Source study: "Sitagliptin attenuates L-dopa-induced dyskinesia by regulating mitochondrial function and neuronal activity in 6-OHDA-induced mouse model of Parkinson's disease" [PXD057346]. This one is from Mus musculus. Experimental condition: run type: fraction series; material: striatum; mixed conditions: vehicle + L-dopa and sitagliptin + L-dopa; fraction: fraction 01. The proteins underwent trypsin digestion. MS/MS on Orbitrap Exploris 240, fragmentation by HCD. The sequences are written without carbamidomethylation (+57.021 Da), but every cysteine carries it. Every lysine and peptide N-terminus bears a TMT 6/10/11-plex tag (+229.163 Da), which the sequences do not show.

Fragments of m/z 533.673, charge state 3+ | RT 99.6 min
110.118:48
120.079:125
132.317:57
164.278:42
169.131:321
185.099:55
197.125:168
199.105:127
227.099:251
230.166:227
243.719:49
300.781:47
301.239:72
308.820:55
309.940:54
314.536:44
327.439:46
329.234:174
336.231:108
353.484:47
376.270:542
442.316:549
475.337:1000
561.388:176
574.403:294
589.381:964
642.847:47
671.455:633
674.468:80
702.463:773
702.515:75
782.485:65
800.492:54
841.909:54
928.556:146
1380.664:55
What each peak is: 475.34 y2 | 589.38 b3 | 702.46 b4 | 671.46 y4 | 442.32 b2 | 376.27 y1 | 169.13 internal-PV-CO | 574.40 y3 | 227.10 internal-PE | 230.17 tag ion | 561.39 a3 | 329.23 b1 | 197.13 internal-PV | 928.56 b6 | 199.11 internal-PE-CO | 120.08 imm. F | 336.23 y4(2+) | 674.47 a4 | 301.24 a1 | 782.49 y5-H2O | 800.49 y5
First choice: VLFLPEPVVK (99%)
Elemental formula: C73[13C]8H133N13[15N]2O17 | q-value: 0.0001 | From protein: Protein sidekick-1 (Sdk1, Q3UH53) | Measured neutral mass: 1597.997 Da | Order not fixed by the main ion series: none